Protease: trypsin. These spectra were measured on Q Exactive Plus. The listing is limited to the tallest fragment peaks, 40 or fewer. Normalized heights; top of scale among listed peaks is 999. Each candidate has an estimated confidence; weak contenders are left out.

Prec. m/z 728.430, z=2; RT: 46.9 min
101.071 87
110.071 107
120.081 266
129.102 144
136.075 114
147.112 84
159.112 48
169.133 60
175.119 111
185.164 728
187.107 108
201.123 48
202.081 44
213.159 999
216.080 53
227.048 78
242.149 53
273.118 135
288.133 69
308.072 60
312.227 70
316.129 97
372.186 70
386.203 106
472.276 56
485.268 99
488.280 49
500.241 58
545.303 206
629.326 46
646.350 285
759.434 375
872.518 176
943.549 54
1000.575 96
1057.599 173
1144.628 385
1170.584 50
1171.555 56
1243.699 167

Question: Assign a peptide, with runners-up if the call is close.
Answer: VLVSGGAILTGNNLK
Conf.: 0.99
Close rivals: none close

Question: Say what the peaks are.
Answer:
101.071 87 none
110.071 107 none
120.081 266 none
129.102 144 y1-H2O
136.075 114 none
147.112 84 y1
159.112 48 internal-VS-CO
169.133 60 none
175.119 111 none
185.164 728 a2
187.107 108 internal-VS
201.123 48 none
202.081 44 internal-SGG
213.159 999 b2
216.080 53 none
227.048 78 none
242.149 53 internal-GAI
273.118 135 internal-TGN
288.133 69 none
308.072 60 none
312.227 70 b3
316.129 97 none
372.186 70 none
386.203 106 internal-LTGN
472.276 56 y9(2+)
485.268 99 none
488.280 49 y4
500.241 58 none
545.303 206 y5
629.326 46 y6-NH3
646.350 285 y6
759.434 375 y7
872.518 176 y8
943.549 54 y9
1000.575 96 y10
1057.599 173 y11
1144.628 385 y12
1170.584 50 none
1171.555 56 none
1243.699 167 y13